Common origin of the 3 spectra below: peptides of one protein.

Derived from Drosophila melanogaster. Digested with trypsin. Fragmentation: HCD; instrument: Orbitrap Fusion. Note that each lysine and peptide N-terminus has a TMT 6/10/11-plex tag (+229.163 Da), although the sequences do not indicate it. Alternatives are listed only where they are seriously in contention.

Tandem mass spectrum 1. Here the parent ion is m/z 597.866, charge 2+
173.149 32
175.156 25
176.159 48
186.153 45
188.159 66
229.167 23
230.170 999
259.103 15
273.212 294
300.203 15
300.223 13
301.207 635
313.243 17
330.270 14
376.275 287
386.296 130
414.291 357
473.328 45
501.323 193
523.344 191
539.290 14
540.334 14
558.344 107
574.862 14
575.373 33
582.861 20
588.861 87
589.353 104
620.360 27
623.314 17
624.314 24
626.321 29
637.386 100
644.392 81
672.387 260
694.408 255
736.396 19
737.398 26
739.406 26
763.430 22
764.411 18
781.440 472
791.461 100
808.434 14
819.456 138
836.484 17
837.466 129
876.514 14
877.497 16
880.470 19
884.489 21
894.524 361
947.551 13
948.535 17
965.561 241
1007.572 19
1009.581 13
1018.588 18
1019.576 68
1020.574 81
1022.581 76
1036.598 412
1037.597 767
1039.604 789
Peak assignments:
mz,ion
376.275,y1 +K
523.344,y2 +F
637.386,y3 +N
694.408,y4 +G
781.440,y5 +S
894.524,y6 +L
301.207,b1 +A
414.291,b2 +L
501.323,b3 +S
558.344,b4 +G
672.387,b5 +N
819.456,b6 +F
620.360,y3-NH3
763.430,y5-H2O
764.411,y5-NH3
876.514,y6-H2O
877.497,y6-NH3
540.334,b4-H2O
273.212,a1
386.296,a2
473.328,a3
644.392,a5
791.461,a6
588.861,precursor-H2O(2+)
589.353,precursor-NH3(2+)
259.103,int(SGN)
230.170,intact tag
Putative peptide: ALSGNFK, 99%

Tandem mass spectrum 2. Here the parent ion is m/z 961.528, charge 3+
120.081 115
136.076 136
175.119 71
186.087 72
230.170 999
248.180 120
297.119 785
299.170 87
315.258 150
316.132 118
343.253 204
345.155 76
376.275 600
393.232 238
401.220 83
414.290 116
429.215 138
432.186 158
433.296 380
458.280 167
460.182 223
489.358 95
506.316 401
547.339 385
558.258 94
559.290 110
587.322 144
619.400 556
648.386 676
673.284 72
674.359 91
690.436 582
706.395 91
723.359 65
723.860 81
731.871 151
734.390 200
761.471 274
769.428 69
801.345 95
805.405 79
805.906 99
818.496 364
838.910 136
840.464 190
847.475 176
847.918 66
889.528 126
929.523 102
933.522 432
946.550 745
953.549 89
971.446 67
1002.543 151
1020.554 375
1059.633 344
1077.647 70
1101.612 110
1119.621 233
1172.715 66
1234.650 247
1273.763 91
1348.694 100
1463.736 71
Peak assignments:
mz,ion
376.275,y1 +K
433.296,y2 +G
547.339,y3 +N
648.386,y4 +T
761.471,y5 +L
889.528,y6 +Q
946.550,y7 +G
1059.633,y8 +I
1172.715,y9 +I
1273.763,y10 +T
393.232,b1 +Y
506.316,b2 +I
619.400,b3 +L
690.436,b4 +A
818.496,b5 +Q
933.522,b6 +D
1020.554,b7 +S
1119.621,b8 +V
1234.650,b9 +D
1348.694,b10 +N
929.523,y7-NH3
1002.543,b7-H2O
1101.612,b8-H2O
186.087,int(GQ)
299.170,int(IGQ)
120.081,Imm-F
136.076,Imm-Y
230.170,intact tag
Putative peptide: YILAQDSVDNNFTIIGQLTNGK, 99%

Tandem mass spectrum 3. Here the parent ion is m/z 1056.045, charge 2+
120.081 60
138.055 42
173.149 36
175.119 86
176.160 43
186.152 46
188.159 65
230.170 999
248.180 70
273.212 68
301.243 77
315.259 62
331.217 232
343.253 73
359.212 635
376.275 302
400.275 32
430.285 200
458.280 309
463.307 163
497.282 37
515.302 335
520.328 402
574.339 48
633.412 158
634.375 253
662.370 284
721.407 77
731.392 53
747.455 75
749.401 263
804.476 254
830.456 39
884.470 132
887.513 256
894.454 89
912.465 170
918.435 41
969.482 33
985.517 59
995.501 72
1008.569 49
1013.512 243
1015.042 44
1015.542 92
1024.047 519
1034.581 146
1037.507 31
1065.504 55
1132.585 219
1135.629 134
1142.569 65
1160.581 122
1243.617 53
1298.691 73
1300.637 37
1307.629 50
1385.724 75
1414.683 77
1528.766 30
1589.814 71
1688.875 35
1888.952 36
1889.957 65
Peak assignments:
mz,ion
376.275,y1 +K
463.307,y2 +S
520.328,y3 +G
633.412,y4 +L
747.455,y5 +N
804.476,y6 +G
359.212,b1 +E
458.280,b2 +V
515.302,b3 +G
662.370,b4 +F
749.401,b5 +S
912.465,b6 +Y
1013.512,b7 +T
1160.581,b8 +F
887.513,y7-CH4SO
1034.581,y8-CH4SO
1135.629,y9-CH4SO
1298.691,y10-CH4SO
1385.724,y11-CH4SO
1589.814,y13-CH4SO
1688.875,y14-CH4SO
731.392,b5-H2O
894.454,b6-H2O
995.501,b7-H2O
1142.569,b8-H2O
1243.617,b9-CH4SO
1300.637,b10-CH4SO
1414.683,b11-CH4SO
331.217,a1
430.285,a2
634.375,a4
721.407,a5
884.470,a6
985.517,a7
1132.585,a8
1024.047,precursor-CH4SO(2+)
120.081,Imm-F
230.170,intact tag
Putative peptide: EVGFSYTFM(+15.99)GNLGSK, 99%

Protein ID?
Apolipophorins (apolpp, Q9V496).